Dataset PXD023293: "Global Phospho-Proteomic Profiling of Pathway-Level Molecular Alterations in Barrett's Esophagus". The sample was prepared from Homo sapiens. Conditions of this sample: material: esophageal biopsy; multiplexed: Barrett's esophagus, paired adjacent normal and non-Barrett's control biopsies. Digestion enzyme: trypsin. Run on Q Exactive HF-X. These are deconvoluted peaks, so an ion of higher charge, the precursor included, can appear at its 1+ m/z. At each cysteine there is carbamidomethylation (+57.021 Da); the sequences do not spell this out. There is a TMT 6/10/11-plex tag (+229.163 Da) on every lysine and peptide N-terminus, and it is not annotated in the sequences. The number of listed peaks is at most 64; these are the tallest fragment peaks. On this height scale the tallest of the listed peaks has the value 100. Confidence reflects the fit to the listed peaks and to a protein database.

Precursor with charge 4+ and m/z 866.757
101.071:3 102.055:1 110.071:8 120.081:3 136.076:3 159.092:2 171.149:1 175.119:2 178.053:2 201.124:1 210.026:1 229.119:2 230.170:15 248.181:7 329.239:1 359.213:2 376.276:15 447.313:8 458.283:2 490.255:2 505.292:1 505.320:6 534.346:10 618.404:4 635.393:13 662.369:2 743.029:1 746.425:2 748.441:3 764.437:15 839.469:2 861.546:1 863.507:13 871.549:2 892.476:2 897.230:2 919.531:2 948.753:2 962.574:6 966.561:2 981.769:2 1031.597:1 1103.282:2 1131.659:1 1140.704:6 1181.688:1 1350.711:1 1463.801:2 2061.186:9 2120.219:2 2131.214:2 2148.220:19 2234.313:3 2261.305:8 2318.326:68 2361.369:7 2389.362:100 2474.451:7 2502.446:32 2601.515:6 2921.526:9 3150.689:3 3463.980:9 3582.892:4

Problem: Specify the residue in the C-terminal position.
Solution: Lysine, K.

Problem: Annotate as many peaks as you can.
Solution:
102.055	imm. E
136.076	imm. Y
201.124	internal-SI
229.119	internal-VE
230.170	intact tag
359.213	b1
376.276	y1
447.313	y2
458.283	b2
534.346	y3
635.393	y4
746.425	y5-H2O
764.437	y5
863.507	y6
962.574	y7
1140.704	b6
2061.186	b12
2120.219	a13
2148.220	b13
2261.305	b14
2318.326	b15
2361.369	a16
2389.362	b16
2474.451	a17
2502.446	b17
2601.515	b18

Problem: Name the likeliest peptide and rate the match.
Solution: EVPLKDAKEYAESIGAIVVETSAK
Assignment confidence: 99%

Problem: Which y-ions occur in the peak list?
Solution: y1, y2, y3, y4, y5, y6 and y7.

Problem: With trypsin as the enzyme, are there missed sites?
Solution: 2; cleavage was missed after K5 and K8.

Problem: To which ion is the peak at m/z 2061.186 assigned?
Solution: m/z 2061.186 is labelled b12, which refers to the first 12 residues (EVPLKDAKEYAE), charge 1+.